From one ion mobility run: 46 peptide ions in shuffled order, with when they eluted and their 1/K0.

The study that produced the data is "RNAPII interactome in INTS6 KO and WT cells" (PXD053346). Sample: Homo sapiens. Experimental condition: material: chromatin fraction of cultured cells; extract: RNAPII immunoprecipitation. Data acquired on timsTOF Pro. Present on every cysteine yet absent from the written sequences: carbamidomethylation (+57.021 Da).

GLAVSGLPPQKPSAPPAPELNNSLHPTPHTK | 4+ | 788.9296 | 22.0 min | 1.016
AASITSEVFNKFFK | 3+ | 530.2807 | 35.2 min | 0.807
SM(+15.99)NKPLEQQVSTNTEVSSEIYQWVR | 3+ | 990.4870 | 33.1 min | 1.014
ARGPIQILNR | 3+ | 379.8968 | 18.4 min | 0.732
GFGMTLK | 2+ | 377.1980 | 20.8 min | 0.735
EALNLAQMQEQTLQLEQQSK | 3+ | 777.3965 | 32.9 min | 0.982
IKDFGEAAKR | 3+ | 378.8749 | 8.1 min | 0.726
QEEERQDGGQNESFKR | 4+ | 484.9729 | 6.6 min | 0.775
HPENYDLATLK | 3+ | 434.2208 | 17.2 min | 0.713
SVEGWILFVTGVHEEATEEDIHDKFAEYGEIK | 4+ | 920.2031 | 42.4 min | 1.083
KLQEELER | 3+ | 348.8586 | 10.1 min | 0.672
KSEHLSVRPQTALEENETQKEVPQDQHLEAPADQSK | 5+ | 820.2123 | 15.9 min | 0.978
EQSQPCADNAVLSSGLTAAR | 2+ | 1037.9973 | 23.7 min | 1.180
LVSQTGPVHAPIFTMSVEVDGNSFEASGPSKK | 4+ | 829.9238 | 31.3 min | 1.035
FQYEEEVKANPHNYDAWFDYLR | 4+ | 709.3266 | 33.5 min | 0.921
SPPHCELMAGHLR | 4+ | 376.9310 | 13.9 min | 0.733
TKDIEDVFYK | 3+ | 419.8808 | 21.2 min | 0.757
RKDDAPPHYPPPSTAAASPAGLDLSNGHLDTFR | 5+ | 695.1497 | 23.8 min | 0.968
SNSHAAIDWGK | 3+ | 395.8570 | 13.2 min | 0.737
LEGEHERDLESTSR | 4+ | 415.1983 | 8.5 min | 0.768
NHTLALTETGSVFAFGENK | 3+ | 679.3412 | 30.2 min | 0.965
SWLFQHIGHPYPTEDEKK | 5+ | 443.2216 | 23.4 min | 0.783
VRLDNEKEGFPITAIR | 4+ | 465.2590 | 23.5 min | 0.829
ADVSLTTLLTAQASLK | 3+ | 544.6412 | 39.3 min | 0.850
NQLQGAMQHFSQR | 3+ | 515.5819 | 18.9 min | 0.791
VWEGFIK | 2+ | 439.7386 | 26.7 min | 0.801
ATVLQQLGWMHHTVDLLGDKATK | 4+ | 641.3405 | 33.4 min | 0.858
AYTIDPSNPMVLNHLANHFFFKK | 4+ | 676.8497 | 34.5 min | 0.897
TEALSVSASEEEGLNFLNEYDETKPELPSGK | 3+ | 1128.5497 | 37.1 min | 1.051
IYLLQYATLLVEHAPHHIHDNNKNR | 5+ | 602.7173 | 34.6 min | 0.852
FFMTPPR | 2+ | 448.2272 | 23.8 min | 0.773
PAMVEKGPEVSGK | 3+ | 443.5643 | 10.5 min | 0.759
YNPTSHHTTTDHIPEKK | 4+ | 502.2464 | 6.7 min | 0.780
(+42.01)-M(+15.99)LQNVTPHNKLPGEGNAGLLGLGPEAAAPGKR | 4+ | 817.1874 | 28.2 min | 1.041
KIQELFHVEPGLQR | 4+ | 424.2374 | 22.8 min | 0.750
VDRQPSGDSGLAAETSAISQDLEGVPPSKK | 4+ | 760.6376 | 27.9 min | 0.967
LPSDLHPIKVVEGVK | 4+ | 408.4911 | 21.8 min | 0.769
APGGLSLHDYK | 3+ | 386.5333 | 15.5 min | 0.719
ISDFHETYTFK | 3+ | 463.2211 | 19.7 min | 0.770
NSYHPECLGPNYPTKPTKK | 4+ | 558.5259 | 11.9 min | 0.794
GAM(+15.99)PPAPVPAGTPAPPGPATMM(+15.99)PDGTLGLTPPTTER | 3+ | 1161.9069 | 32.9 min | 1.088
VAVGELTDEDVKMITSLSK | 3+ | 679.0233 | 34.6 min | 0.927
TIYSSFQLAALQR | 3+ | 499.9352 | 32.3 min | 0.801
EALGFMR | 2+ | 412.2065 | 22.5 min | 0.747
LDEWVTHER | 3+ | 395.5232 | 15.2 min | 0.714
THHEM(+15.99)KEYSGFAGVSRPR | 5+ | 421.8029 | 10.1 min | 0.762